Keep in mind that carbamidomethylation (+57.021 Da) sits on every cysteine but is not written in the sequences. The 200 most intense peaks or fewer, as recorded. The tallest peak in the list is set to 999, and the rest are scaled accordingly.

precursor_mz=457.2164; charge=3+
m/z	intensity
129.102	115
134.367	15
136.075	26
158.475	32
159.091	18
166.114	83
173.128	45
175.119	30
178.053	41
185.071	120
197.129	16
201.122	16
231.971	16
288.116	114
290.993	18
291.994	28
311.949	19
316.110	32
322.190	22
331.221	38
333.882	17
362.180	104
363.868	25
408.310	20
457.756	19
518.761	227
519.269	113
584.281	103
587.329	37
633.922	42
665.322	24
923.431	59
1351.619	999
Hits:
1. WM[+15.9949]IAEGYGDRR - favoured
2. W[+15.9949]MIAEGYGDRR - outside chance
Localization is not certain.
Protein match: Aconitate hydratase B (acnB, P36683); Taxon: Escherichia coli
Fragment annotation (first sequence): imm Y = 136.075, imm W = 159.091, y_2++ = 166.114, y_1 = 175.119, b_2-H2O = 316.110, y_2 = 331.221, y_6++ = 362.180, y_9++ = 518.761, y_8 = 923.431

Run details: Origin (species): Escherichia coli. The study asks which proteins localize E. coli mRNAs to the cell poles. Polar transcripts tagged with MS2 binding sites, or an untagged binding-site control, were expressed in a minicell-producing strain. Proteins bound to MS2-GFP were pulled down from purified minicells with anti-GFP and identified by LC-MS/MS. The sample: strain: chi1488 (minicell-producing); material: minicells (cell poles); extract: anti-GFP pull-down of MS2-GFP-bound RNA, on-bead tryptic digest. The protein sample was treated with trypsin for digestion. Instrument = Q Exactive Plus. The software merged each recognised isotope cluster into one peak at charge 1.